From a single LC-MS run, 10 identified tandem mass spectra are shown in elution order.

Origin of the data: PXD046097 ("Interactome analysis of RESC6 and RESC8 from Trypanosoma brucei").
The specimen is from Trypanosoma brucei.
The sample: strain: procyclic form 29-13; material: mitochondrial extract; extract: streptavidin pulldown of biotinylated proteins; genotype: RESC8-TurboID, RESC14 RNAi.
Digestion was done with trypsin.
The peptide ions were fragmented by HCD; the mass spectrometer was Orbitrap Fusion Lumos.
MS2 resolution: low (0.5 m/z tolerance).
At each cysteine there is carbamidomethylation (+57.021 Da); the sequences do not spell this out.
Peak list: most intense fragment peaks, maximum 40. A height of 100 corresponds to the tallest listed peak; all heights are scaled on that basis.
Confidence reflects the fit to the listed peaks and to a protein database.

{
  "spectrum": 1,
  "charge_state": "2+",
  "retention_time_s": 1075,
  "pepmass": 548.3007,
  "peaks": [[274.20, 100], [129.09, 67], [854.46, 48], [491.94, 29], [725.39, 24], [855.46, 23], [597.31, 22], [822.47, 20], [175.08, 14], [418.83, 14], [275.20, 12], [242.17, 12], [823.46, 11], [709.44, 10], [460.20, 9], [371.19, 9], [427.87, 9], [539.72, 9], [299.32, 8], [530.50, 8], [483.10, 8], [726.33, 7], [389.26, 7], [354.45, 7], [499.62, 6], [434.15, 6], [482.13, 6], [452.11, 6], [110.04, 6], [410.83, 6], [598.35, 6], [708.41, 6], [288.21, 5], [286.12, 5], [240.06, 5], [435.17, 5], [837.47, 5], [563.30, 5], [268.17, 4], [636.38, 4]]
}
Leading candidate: LKEQHADVR (confident)
From protein: Uncharacterized protein (Tb11.02.0800, Q386I2) | Species: Trypanosoma brucei | Precursor neutral mass: 1094.587 Da
Fragment assignments:
mz,ion
110.04,imm H
175.08,y1
242.17,b2
274.20,y2
299.32,y5^2+
371.19,b3 or y3-H2O
389.26,y3
418.83,y7-H2O^2+
427.87,y7^2+
460.20,y4
491.94,y8^2+
597.31,y5
598.35,y5 iso1
636.38,b5
708.41,y6-NH3
725.39,y6
726.33,y6 iso1
822.47,b7
823.46,b7 iso1
837.47,y7-NH3
854.46,y7
855.46,y7 iso1

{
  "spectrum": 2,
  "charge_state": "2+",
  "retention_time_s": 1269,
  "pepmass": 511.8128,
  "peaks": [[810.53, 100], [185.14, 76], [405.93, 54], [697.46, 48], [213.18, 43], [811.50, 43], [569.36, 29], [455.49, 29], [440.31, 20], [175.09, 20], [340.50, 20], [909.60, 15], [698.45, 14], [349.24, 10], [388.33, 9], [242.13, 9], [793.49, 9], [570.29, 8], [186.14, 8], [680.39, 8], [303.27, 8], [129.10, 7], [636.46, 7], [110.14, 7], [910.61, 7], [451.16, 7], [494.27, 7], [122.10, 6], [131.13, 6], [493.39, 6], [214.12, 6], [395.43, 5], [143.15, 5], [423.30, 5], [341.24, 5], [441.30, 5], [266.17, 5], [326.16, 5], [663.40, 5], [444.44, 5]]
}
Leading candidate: IVLQEHKR (confident)
From protein: Uncharacterized protein (Tb11.02.3180, Q385L8) | Species: Trypanosoma brucei | Precursor neutral mass: 1021.611 Da
Fragment assignments:
mz,ion
110.14,imm H
175.09,y1
185.14,a2
213.18,b2
303.27,y2
326.16,b3
340.50,y5-H2O^2+
349.24,y5^2+
405.93,y6^2+
423.30,y3-NH3
440.31,y3
441.30,y3 iso1
455.49,y7^2+
569.36,y4
570.29,y4 iso1
680.39,y5-NH3
697.46,y5
698.45,y5 iso1
793.49,y6-NH3
810.53,y6
811.50,y6 iso1
909.60,y7
910.61,y7 iso1

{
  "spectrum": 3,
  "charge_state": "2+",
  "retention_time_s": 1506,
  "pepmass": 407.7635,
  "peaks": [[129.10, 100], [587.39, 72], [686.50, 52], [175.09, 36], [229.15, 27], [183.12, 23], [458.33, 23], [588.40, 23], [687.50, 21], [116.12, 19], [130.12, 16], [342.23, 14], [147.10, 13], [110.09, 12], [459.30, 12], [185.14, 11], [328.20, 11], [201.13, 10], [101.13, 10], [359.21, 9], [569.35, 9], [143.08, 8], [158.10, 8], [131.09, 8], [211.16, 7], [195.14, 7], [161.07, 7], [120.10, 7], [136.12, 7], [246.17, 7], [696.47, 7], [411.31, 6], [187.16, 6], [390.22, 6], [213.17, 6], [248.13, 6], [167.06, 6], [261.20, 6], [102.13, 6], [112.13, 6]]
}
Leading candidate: KVEVLAR (confident)
Precursor neutral mass: 813.512 Da
Fragment assignments:
mz,ion
101.13,a1
158.10,y1-NH3
175.09,y1
211.16,b2-NH3
229.15,y2-NH3
246.17,y2
342.23,y3-NH3
359.21,y3
458.33,y4
569.35,b5
587.39,y5
588.40,y5 iso1
686.50,y6
687.50,y6 iso1

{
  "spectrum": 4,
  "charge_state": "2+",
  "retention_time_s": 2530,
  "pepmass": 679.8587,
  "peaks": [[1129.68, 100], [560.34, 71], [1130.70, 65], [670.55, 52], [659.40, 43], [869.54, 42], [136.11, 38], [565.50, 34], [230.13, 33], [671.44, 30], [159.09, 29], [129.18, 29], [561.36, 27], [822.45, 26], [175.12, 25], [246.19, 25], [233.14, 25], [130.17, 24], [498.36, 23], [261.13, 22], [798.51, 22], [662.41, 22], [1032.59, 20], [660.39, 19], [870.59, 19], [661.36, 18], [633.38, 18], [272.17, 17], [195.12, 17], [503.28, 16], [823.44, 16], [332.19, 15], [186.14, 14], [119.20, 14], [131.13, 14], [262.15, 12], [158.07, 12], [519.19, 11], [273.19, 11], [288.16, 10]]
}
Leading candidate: TQPYAQGDLIPR (confident)
From protein: NADH-ubiquinone oxidoreductase complex I subunit (Tb03.28C22.920, Q57WA2) | Species: Trypanosoma brucei | Precursor neutral mass: 1357.703 Da
Fragment assignments:
mz,ion
136.11,imm Y
158.07,y1-NH3
175.12,y1
230.13,b2
272.17,y2
498.36,y4
561.36,b5
565.50,y10^2+
670.55,y6
798.51,y7
869.54,y8
870.59,y8 iso1
1032.59,y9
1129.68,y10
1130.70,y10 iso1

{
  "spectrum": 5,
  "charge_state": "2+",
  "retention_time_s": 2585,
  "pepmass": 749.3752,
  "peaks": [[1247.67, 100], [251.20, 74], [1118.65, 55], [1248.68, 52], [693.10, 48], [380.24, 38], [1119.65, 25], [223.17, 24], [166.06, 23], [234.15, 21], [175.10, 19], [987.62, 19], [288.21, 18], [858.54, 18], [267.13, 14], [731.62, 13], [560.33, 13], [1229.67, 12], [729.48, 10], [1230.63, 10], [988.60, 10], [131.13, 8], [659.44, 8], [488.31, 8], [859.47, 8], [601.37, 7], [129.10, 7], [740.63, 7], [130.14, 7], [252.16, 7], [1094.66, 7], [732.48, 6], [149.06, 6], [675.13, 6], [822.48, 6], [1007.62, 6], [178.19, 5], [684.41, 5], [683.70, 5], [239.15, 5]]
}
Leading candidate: LHEMEEQLAELR (confident)
From protein: Flagellar attachment zone protein 1 conserved domain-containing protein (Tb07.28B13.760, Q57WE8) | Species: Trypanosoma brucei | Precursor neutral mass: 1496.736 Da
Fragment assignments:
mz,ion
175.10,y1
223.17,a2
234.15,b2-NH3
251.20,b2
288.21,y2
380.24,b3
488.31,y4
601.37,y5
693.10,y11^2+
729.48,y6
740.63,parent-H2O^2+
858.54,y7
859.47,y7 iso1
987.62,y8
988.60,y8 iso1
1118.65,y9
1119.65,y9 iso1
1229.67,y10-H2O
1247.67,y10
1248.68,y10 iso1

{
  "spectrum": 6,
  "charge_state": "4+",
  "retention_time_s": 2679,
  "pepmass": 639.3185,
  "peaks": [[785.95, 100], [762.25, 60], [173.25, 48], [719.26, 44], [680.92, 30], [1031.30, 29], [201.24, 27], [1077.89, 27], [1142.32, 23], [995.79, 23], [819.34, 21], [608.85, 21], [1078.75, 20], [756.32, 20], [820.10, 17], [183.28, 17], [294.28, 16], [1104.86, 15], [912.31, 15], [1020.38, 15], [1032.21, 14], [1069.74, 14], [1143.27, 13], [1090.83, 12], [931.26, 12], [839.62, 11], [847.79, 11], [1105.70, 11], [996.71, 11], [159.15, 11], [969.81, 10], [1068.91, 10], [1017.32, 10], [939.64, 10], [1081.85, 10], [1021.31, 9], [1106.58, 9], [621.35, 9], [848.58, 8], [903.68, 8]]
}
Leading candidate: VTAEDTDEGFRPTSGRVEEIAFK (probable)
From protein: Acetyl-CoA carboxylase, putative (Tb08.10K10.720, Q57YR7) | Species: Trypanosoma brucei | Precursor neutral mass: 2553.245 Da
Fragment assignments:
mz,ion
173.25,a2
183.28,y3^2+ or b2-H2O
201.24,b2 or b4^2+
294.28,y2
819.34,y14^2+ or y22^3+
847.79,y15^2+
912.31,y16^2+
969.81,y17^2+
1020.38,y18^2+
1077.89,y19^2+
1142.32,y20^2+

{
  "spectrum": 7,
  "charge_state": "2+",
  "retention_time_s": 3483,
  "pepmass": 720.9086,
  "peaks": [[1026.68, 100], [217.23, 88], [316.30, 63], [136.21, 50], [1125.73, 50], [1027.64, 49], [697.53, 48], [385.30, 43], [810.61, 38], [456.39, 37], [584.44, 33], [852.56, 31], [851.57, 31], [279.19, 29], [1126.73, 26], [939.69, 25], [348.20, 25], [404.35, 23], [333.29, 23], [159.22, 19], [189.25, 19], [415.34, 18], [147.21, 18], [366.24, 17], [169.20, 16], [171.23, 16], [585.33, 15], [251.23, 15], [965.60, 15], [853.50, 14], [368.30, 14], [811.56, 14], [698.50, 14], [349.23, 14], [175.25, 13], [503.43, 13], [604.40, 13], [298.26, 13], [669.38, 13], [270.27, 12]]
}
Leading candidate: SEVVSEILQAPLR (confident)
From protein: Dynamin-type G domain-containing protein (Tb07.22O10.400, Q57XN3) | Species: Trypanosoma brucei | Precursor neutral mass: 1439.803 Da
Fragment assignments:
mz,ion
175.25,y1
189.25,a2
217.23,b2
270.27,y2-H2O
298.26,b3-H2O
316.30,b3
368.30,y3-NH3
385.30,y3
415.34,b4
456.39,y4
584.44,y5
585.33,y5 iso1
697.53,y6
698.50,y6 iso1
810.61,y7
811.56,y7 iso1
939.69,y8
1026.68,y9
1027.64,y9 iso1
1125.73,y10
1126.73,y10 iso1

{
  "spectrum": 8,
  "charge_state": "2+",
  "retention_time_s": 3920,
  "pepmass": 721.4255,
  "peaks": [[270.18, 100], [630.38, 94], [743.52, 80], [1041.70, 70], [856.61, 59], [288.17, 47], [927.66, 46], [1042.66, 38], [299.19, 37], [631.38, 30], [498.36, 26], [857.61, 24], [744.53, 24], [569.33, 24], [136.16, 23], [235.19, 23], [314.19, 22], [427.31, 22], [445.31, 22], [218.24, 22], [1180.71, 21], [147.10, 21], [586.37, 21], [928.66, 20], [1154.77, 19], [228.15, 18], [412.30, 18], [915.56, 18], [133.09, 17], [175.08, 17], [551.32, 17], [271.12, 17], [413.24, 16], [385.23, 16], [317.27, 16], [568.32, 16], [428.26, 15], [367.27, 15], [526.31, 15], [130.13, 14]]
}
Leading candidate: SSLLNALLGQQVAK (confident)
From protein: EngB-type G domain-containing protein (Tb07.22O10.800, Q57XL1) | Species: Trypanosoma brucei | Precursor neutral mass: 1440.836 Da
Fragment assignments:
mz,ion
130.13,y1-NH3
147.10,a2 or y1
175.08,b2
218.24,y2
270.18,b3-H2O
288.17,b3
299.19,y3-H2O
317.27,y3
427.31,y4-H2O
445.31,y4
498.36,b5-NH3
568.32,b6-H2O
569.33,b6-NH3
586.37,b6
630.38,y6
631.38,y6 iso1
743.52,y7
744.53,y7 iso1
856.61,y8
857.61,y8 iso1
927.66,y9
928.66,y9 iso1
1041.70,y10
1042.66,y10 iso1
1154.77,y11

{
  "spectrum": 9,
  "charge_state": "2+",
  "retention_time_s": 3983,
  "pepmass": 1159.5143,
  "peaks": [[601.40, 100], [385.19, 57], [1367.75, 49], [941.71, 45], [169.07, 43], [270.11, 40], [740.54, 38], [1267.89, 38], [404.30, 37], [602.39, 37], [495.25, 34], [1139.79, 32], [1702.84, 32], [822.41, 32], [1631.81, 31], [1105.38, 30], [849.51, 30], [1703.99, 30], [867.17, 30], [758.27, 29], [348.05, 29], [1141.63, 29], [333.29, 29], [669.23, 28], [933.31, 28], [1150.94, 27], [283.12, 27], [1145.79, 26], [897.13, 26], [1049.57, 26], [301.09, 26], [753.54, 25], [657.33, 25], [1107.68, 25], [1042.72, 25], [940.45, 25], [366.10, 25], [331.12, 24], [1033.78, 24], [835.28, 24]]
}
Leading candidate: DTGQDVATYMEEVYDPELSR (probable)
From protein: Uncharacterized protein (Tb05.27M3.150, Q57Z79) | Species: Trypanosoma brucei | Precursor neutral mass: 2317.014 Da
Fragment assignments:
mz,ion
385.19,b4-NH3
601.40,y5
602.39,y5 iso1
669.23,b7-H2O
933.31,b9-H2O
1042.72,y18-H2O^2+
1107.68,y9
1367.75,y11
1631.81,y13
1702.84,y14
1703.99,y14 iso1

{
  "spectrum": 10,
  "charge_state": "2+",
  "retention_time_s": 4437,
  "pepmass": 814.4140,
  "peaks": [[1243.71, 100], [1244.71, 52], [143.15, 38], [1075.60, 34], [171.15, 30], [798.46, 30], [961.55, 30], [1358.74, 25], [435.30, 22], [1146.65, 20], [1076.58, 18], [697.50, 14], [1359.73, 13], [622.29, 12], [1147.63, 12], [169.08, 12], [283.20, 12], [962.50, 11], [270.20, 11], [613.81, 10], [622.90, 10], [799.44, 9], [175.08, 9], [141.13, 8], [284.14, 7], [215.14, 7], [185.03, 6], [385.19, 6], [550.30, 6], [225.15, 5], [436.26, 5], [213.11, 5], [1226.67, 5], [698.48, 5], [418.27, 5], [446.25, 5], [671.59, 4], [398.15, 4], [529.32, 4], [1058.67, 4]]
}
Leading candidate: GLVDPANYTFDFLR (confident)
From protein: Uncharacterized protein (Tb09.160.1790, Q38FL2) | Species: Trypanosoma brucei | Precursor neutral mass: 1626.813 Da
Fragment assignments:
mz,ion
143.15,a2
171.15,b2
175.08,y1
270.20,b3
385.19,b4
418.27,y3-NH3
435.30,y3
436.26,y3 iso1
529.32,y8-H2O^2+
550.30,y4
622.29,y10^2+
697.50,y5
698.48,y5 iso1
798.46,y6
799.44,y6 iso1
961.55,y7
962.50,y7 iso1
1058.67,y8-NH3
1075.60,y8
1076.58,y8 iso1
1146.65,y9
1147.63,y9 iso1
1226.67,y10-NH3
1243.71,y10
1244.71,y10 iso1
1358.74,y11
1359.73,y11 iso1